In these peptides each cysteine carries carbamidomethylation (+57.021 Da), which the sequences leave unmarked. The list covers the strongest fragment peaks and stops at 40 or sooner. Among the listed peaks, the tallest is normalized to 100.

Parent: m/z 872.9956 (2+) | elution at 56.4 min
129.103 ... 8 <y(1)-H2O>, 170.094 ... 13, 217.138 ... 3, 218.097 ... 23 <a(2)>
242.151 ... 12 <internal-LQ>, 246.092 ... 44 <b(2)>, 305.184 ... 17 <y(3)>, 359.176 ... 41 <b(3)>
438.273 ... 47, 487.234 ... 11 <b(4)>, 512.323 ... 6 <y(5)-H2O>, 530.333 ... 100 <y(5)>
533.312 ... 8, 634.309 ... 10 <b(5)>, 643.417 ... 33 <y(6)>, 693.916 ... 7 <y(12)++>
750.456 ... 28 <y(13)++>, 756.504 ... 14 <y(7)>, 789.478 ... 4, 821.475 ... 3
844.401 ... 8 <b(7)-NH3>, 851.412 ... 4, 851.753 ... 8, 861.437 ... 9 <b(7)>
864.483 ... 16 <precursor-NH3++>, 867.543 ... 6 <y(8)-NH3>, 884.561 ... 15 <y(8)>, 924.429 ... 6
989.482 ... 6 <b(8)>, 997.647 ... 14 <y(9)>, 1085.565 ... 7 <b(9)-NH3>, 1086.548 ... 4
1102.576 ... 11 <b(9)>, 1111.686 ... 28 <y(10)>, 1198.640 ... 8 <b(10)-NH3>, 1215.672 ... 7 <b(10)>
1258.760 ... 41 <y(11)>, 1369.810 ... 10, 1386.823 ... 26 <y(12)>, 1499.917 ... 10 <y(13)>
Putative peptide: NMLQFNLQILPKSAK
Chance of being right: 99%
Mods: none
Formula: C79H133N21O21S
Monoisotopic mass: 1743.9706 Da
Error: +3.5 ppm
Intensity explained: 84%
Backbone bonds with an ion: 10 of 14
Protein match: Eukaryotic translation initiation factor 3 subunit D (EIF3D, O15371)
Residues: 113-127
Neutral mass: 1743.977 Da

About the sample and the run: Biological source: Homo sapiens. The digest was prepared with trypsin. Peptide fragmentation: HCD.